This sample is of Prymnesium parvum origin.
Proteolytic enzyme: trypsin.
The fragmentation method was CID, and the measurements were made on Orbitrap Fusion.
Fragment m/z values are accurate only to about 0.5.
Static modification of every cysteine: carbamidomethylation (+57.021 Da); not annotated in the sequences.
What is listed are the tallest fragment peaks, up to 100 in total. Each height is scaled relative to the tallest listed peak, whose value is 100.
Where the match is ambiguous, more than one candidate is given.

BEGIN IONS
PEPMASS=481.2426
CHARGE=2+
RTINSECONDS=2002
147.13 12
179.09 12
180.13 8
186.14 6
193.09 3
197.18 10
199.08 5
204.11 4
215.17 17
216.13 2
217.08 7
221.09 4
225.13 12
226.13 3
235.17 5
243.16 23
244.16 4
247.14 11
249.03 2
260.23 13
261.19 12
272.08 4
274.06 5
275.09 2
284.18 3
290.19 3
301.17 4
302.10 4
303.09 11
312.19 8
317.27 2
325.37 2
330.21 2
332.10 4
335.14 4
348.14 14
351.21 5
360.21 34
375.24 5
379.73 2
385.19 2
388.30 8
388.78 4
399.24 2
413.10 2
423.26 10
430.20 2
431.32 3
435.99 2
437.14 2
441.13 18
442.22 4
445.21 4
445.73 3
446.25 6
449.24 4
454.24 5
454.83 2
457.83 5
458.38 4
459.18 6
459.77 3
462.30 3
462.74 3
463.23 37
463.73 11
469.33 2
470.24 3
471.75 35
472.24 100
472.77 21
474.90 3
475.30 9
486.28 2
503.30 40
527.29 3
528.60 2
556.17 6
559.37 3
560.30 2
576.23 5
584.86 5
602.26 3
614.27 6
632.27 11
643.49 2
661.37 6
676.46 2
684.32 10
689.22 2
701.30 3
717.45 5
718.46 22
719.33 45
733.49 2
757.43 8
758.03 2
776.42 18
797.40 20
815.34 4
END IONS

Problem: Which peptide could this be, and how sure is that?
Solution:
1. EISEDQLK [near certain, 99%]

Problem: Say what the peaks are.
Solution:
y1: 147.13
a2: 215.17
b2-H2O: 225.13
b2: 243.16
y2: 260.23
b3-H2O: 312.19
b3: 330.21
y6++: 360.21
y3: 388.30
b4-H2O: 441.13
b4-H2O iso1: 442.22
b4: 459.18
parent-H2O++: 472.24
y4-NH3: 486.28
y4: 503.30
y5: 632.27
b6-H2O: 684.32
y6: 719.33
b7-H2O: 797.40
b7: 815.34

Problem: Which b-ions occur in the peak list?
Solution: b2, b3, b4 and b7.

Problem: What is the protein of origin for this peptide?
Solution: Uncharacterized protein (AB1Y20_006660, A0AB34J0Z0), residues 417 to 424.

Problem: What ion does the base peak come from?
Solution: The m/z 472.24 peak is parent-H2O++, meaning the whole peptide after loss of water.